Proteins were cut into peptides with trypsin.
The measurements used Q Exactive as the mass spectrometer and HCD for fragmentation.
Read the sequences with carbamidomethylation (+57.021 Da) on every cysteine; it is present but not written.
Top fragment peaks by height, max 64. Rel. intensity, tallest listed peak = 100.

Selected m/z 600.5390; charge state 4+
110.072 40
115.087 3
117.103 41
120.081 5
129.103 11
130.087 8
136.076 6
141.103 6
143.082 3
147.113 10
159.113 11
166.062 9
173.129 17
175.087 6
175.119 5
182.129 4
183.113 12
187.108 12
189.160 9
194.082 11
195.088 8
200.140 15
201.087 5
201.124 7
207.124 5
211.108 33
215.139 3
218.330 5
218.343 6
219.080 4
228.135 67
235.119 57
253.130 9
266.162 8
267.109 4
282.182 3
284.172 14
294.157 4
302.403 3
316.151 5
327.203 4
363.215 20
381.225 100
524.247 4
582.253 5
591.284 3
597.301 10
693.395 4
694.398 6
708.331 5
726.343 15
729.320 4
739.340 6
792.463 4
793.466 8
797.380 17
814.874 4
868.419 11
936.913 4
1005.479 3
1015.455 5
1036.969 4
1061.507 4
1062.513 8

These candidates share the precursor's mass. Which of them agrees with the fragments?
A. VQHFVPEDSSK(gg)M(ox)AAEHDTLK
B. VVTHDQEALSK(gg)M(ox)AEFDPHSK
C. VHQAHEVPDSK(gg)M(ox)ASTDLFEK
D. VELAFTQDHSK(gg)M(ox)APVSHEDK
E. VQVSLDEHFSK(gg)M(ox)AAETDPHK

VQVSLDEHFSK(gg)M(ox)AAETDPHK (E).

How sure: very high
Fragment matches: 381.225: y3, 228.135: b2, 235.119: internal-PH, 110.072: immonium H, 211.108: b2-NH3, 363.215: y3-H2O, 173.129: internal-SL-CO, 797.380: y7, 200.140: a2, 726.343: y6, 284.172: y2, 183.113: internal-SL-H2O, 187.108: internal-VS, 868.419: y8, 129.103: y1-H2O, 159.113: internal-VS-CO, 597.301: y5, 147.113: y1, 130.087: y1-NH3, 266.162: y2-H2O, 201.124: internal-SL, 201.087: internal-AE, 207.124: internal-PH-CO, 708.331: y6-H2O, 316.151: internal-SLD, 120.081: immonium F, 1015.455: y9, 327.203: b3, 1036.969: y17²⁺, 814.874: y13²⁺, 267.109: internal-EH, 219.080: internal-M(ox)A, 936.913: y15²⁺, 143.082: internal-AA, 115.087: internal-AA-CO